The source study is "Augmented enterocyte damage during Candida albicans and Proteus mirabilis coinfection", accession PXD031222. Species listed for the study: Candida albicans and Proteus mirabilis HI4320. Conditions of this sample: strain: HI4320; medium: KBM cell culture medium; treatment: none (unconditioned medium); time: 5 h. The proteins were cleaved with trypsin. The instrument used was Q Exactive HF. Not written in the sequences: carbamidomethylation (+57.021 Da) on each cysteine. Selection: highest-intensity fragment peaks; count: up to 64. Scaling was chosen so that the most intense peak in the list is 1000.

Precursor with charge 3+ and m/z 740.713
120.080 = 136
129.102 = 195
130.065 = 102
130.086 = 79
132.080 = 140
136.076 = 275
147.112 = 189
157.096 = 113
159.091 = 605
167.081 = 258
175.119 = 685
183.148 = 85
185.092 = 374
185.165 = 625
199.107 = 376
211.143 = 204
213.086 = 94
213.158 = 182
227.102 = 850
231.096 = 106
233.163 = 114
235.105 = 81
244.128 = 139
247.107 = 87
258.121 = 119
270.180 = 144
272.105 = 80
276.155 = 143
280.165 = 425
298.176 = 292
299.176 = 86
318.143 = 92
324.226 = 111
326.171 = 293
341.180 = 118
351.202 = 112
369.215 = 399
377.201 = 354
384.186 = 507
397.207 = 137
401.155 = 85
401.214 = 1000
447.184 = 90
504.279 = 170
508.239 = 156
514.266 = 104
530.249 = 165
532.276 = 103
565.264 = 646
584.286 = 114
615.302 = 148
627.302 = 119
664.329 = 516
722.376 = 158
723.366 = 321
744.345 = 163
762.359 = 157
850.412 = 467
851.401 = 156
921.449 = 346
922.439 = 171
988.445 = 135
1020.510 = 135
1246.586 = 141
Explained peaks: 129.102 = y1-H2O, 130.065 = y2-NH3 2+, 130.086 = y1-NH3, 136.076 = immonium Y, 147.112 = y1, 159.091 = immonium W, 185.165 = a2, 213.158 = b2, 276.155 = y2, 280.165 = int IPS-H2O, 298.176 = int IPS, 326.171 = int PEV, 377.201 = y3, 397.207 = int PEVA, 508.239 = y4, 532.276 = int PSIAY, 565.264 = y5, 615.302 = y11-NH3 2+, 664.329 = y6, 850.412 = y7, 921.449 = y8, 1020.510 = y9
Suggested sequence: VIPSIAYTEPEVAWVGMTEK
Match confidence: secure
Formula: C102H158N22O31S
Bonds covered: 10 of 19
Organism: Proteus mirabilis
Order not shown by the fragments: V1-I2, P3-E11